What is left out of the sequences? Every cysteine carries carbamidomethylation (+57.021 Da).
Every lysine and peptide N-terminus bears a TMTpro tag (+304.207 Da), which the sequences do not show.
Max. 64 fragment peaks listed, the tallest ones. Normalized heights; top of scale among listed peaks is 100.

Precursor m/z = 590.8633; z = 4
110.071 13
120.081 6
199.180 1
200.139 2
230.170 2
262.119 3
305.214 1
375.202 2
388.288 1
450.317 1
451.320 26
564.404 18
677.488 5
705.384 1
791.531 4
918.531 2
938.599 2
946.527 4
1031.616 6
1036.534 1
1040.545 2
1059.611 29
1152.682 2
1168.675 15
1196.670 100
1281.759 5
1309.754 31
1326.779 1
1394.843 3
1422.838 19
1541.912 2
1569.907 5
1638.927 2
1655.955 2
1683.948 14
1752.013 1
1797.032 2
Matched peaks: imm H = 110.071, imm F = 120.081, FN internal = 262.119, whole tag = 305.214, LFN internal = 375.202, y1 = 451.320, y2 = 564.404, y3 = 677.488, b3 = 705.384, y4 = 791.531, a5 = 918.531, y5 = 938.599, b5 = 946.527, a6 = 1031.616, b6 = 1059.611, a7 = 1168.675, b7 = 1196.670, a8 = 1281.759, b8 = 1309.754, a9 = 1394.843, b9 = 1422.838, a10 = 1541.912, b10 = 1569.907, a11 = 1655.955, b11 = 1683.948, b12 = 1797.032
Best hit: ERDQLLHILFNLIK
Probability correct: 99%
Alternatives: nothing close
Modified residues: only the fixed ones; Chemical formula: C97[13C]14H184N24[15N]4O27; Calculated mass: 2359.4237 Da; Matched intensity: 95%; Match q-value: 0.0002; Measured neutral mass: 2359.424 Da

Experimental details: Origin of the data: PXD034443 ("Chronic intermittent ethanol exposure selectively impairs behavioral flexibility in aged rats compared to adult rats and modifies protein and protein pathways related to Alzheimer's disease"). organism=Rattus norvegicus. The peptides come from proteins digested with trypsin. The data come from Q Exactive HF.